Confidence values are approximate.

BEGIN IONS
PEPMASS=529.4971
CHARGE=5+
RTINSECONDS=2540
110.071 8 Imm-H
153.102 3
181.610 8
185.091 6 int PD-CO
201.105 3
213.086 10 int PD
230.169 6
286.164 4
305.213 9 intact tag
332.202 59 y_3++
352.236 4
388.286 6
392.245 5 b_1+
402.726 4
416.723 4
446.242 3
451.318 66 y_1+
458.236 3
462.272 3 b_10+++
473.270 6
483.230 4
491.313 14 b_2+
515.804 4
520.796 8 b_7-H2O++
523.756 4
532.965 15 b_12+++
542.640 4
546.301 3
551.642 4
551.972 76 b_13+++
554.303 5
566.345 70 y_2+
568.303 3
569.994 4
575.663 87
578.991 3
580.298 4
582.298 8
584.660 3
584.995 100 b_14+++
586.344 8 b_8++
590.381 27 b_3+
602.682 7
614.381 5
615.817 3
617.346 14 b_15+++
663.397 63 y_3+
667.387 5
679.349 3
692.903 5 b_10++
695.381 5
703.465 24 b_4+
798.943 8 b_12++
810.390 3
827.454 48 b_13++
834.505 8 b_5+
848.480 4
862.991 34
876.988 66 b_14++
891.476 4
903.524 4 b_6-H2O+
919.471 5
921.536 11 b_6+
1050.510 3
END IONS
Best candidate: [+304.2071]-SVVLMSHLGRPDGVPMPDK[+304.2071]
P(correct): 99%
Competing matches: none in contention
Modified residues: a TMTpro tag on the N-terminus and a TMTpro tag on K19
Molecular formula: C104[13C]14H197N27[15N]4O32S2
Mass error: -1.6 ppm
Cleavages seen: 15 of 18
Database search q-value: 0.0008
Protein match: Phosphoglycerate kinase 1 (PGK1, P00558)
Location: 57-75
Protein's organism: Homo sapiens
Observed mass: 2642.449 Da
Stretches of unproven order: H7-L8, G9-R10, P11-D12

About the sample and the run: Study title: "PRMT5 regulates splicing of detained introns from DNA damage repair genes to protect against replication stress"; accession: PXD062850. Origin (species): Homo sapiens. Sample conditions: material: Merkel cell carcinoma cells. Enzyme: trypsin. Acquisition: HCD on Orbitrap Eclipse.